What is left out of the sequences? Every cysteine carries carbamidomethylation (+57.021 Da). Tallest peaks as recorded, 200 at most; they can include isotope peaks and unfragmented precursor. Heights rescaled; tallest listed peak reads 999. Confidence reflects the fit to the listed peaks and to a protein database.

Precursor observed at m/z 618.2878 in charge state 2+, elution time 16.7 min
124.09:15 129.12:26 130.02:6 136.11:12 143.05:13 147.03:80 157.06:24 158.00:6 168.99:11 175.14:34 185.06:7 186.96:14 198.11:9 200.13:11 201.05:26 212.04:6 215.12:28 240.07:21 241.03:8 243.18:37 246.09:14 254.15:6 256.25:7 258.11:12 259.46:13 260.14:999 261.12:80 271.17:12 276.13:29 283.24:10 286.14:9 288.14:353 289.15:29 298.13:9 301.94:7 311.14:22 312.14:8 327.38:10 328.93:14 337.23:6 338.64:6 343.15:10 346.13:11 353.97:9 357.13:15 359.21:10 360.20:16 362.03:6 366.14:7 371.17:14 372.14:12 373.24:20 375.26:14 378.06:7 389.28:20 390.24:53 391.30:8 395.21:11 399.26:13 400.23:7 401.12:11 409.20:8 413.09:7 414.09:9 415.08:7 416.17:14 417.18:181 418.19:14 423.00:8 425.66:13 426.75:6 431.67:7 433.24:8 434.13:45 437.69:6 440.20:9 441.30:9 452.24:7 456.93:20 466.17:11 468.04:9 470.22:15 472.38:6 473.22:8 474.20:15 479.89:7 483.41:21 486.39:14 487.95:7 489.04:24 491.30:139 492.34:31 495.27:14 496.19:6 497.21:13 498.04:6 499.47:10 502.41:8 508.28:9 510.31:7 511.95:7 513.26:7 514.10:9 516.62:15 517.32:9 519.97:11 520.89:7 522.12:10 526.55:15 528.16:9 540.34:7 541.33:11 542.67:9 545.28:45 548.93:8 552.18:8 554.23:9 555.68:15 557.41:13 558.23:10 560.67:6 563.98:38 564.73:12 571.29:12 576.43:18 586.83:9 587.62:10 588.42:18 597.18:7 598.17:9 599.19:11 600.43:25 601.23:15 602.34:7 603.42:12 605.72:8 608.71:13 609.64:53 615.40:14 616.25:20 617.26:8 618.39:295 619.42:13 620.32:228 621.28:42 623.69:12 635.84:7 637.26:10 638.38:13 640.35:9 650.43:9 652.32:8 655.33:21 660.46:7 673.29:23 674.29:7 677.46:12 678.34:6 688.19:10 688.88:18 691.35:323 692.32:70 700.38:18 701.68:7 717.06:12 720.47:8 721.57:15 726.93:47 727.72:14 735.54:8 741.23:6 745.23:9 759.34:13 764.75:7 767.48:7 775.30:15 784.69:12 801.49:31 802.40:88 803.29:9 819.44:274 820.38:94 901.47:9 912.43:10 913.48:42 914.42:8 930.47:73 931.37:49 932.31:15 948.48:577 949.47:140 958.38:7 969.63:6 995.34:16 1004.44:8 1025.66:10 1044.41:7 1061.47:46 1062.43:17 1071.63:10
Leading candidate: [Carbamyl]-MLEQAETNTR [0.75]
Marked peaks: 260.14 a2+; 948.48 y8+; 288.14 b2+; 691.35 y6+; 819.44 y7+; 620.32 y5+; 417.18 b3+; 949.47 y8+ isotope; 491.30 y4+; 820.38 y7+ isotope; 802.40 y7-NH3+; 147.03 a1+; 930.47 y8-H2O+; 692.32 y6+ isotope; 390.24 y3+; 545.28 b4+; 621.28 y5+ isotope; 492.34 y4+ isotope; 801.49 y7-H2O+; 276.13 y2+; 157.06 y1-H2O+; 673.29 y6-H2O+; 389.28 a3+; 616.25 b5+; 373.24 y3-NH3+; 418.19 b3+ isotope; 803.29 y7-NH3+ isotope; 391.30 y3+ isotope; 617.26 b5+ isotope; 674.29 y6-H2O+ isotope

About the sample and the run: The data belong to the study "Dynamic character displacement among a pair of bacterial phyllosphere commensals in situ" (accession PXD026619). Organisms in this study: Rhizobium sp. Leaf68 and Sphingomonas sp. Leaf257. The peptides come from proteins digested with trypsin. Spectra were recorded on Orbitrap Fusion using HCD fragmentation. Fragment tolerance: 0.5 m/z.